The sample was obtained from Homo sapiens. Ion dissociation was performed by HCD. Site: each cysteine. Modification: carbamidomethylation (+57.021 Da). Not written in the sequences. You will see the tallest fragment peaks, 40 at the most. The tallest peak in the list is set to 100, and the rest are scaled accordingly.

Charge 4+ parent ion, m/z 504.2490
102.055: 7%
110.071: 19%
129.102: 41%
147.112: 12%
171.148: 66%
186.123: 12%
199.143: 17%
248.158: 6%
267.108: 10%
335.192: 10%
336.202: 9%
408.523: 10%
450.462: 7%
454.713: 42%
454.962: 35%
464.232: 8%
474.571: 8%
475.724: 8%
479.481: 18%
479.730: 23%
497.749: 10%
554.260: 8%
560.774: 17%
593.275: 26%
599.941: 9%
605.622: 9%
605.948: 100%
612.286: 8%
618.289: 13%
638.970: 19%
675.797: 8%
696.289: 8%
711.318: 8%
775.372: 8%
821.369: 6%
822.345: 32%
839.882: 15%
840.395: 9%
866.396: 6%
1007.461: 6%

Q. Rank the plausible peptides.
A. VVHEKADDLGKGGN(+0.98)EESTK [very strong, 99%]

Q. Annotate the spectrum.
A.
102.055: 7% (imm. E)
110.071: 19% (imm. H)
129.102: 41% (y1-H2O)
147.112: 12% (y1)
171.148: 66% (a2)
186.123: 12% (internal GK)
199.143: 17% (b2)
248.158: 6% (y2)
267.108: 10% (internal HE)
335.192: 10% (y3)
336.202: 9% (b3)
408.523: 10% (?)
450.462: 7% (?)
454.713: 42% (y17++++)
454.962: 35% (y17++++ 13C)
464.232: 8% (y4)
474.571: 8% (b14+++)
475.724: 8% (y9++)
479.481: 18% (y18++++)
479.730: 23% (y18++++ 13C)
497.749: 10% (?)
554.260: 8% (?)
560.774: 17% (y11++)
593.275: 26% (y5)
599.941: 9% (?)
605.622: 9% (?)
605.948: 100% (y17+++)
612.286: 8% (?)
618.289: 13% (y12++)
638.970: 19% (y18+++)
675.797: 8% (y13++)
696.289: 8% (?)
711.318: 8% (y14++)
775.372: 8% (y15++)
821.369: 6% (?)
822.345: 32% (y8)
839.882: 15% (y16++)
840.395: 9% (b16++)
866.396: 6% (?)
1007.461: 6% (y10)